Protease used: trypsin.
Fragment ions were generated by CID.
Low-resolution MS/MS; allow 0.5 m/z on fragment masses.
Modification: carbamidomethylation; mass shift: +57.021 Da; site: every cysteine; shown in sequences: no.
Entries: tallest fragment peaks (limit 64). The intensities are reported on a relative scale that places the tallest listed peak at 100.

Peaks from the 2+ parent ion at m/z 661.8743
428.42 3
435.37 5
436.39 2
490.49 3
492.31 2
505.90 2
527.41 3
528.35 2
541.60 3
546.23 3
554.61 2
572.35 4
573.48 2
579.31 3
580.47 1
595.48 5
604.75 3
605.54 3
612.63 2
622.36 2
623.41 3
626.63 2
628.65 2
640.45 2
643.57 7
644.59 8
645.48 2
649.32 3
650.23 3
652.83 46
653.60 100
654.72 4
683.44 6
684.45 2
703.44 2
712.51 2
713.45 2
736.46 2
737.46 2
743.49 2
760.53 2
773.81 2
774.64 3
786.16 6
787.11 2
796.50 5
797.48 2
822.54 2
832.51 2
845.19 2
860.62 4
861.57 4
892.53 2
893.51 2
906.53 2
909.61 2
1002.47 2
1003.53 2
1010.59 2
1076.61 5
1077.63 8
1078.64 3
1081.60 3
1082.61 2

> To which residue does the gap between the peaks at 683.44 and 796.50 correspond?
They sit 113.06 apart, and that matches leucine or isoleucine (L/I) (residue mass 113.08).

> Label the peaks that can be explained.
527.41 is b5, 622.36 is b6-H2O, 623.41 is b6-NH3, 640.45 is b6, 652.83 is parent-H2O 2+, 683.44 is y5, 684.45 is y5 isotope, 796.50 is y6, 797.48 is y6 isotope, 909.61 is y7, 1010.59 is y8, 1081.60 is y9, 1082.61 is y9 isotope

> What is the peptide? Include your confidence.
QIATLLHELER - very strong, 99%

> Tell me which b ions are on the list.
b5 and b6.

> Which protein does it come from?
3-ketoacyl-CoA thiolase B, peroxisomal (A0A8W8MCJ4), residues 387 to 397; it is shared, with other genes numbering 4.